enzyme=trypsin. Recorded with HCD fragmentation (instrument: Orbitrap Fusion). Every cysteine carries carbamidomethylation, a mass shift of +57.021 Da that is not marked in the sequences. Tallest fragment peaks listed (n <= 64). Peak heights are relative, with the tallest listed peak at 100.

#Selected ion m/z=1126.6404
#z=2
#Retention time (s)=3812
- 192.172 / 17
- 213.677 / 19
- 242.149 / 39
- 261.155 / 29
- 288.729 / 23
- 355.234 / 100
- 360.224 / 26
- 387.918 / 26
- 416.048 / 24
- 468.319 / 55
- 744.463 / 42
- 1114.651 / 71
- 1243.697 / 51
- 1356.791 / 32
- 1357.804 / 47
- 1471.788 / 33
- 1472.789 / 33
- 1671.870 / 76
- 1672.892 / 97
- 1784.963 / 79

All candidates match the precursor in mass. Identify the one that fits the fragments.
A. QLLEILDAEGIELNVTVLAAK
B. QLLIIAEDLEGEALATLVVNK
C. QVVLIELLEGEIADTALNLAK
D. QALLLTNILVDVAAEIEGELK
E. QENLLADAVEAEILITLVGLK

Answer: B, QLLIIAEDLEGEALATLVVNK.

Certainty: 99%
Fragment assignments: 242.149 (b2), 261.155 (y2), 355.234 (b3), 360.224 (y3), 468.319 (b4), 744.463 (y7), 1114.651 (y11), 1243.697 (y12), 1356.791 (y13), 1357.804 (y13 13C), 1471.788 (y14), 1472.789 (y14 13C), 1671.870 (y16), 1784.963 (y17)